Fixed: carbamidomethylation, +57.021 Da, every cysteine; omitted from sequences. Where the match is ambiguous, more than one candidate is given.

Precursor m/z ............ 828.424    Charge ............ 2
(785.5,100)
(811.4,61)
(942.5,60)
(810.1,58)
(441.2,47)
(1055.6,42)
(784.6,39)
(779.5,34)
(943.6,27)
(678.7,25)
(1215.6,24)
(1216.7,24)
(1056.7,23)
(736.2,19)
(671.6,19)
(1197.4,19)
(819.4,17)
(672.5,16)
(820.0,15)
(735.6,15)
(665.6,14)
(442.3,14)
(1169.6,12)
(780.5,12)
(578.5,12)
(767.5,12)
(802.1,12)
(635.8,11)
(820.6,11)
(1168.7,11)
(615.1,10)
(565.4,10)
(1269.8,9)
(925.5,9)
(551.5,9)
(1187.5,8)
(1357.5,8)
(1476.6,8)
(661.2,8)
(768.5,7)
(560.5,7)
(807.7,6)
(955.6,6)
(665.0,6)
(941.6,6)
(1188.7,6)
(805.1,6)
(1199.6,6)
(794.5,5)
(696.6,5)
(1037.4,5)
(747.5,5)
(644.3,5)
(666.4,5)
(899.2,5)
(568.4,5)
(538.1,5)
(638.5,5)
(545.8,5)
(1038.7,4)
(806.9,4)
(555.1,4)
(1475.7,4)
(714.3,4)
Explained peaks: y(3)+ +PYR(+6.02) 441.2, y(4)+ +H 578.5, y(5)+ +S 665.6, y(6)+ +N 779.5, y(7)+ +Y 942.5, y(8)+ +L 1055.6, y(9)+ +L 1168.7, y(10)+ +T 1269.8, y(10)++ 635.8, y(12)++ +LS 735.6, b(7)+ 714.3, b(11)+ 1215.6, b(13)+ +PY 1475.7, y(4)-H2O+ 560.5, y(7)-NH3+ 925.5, y(8)-NH3+ 1038.7, b(7)-H2O+ 696.6, prec-H2O++ 819.4, y(3)+ 13C 442.3, y(5)+ 13C 666.4, y(6)+ 13C 780.5, y(7)+ 13C 943.6, y(8)+ 13C 1056.7
Peptide: GELSTLLYNSHPYR(+6.02) [0.99]
Explained intensity: 40%
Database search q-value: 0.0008
Species: Mus musculus
Neutral mass: 1654.833 Da
Order not fixed by the main ion series: G1-E2, L3-S4, P12-Y13

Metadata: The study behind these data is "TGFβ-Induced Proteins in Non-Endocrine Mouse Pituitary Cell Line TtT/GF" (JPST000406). The sample is from Mus musculus. Protein cleavage by trypsin. Measured on LTQ Orbitrap. MS2 resolution: low (0.5 m/z tolerance).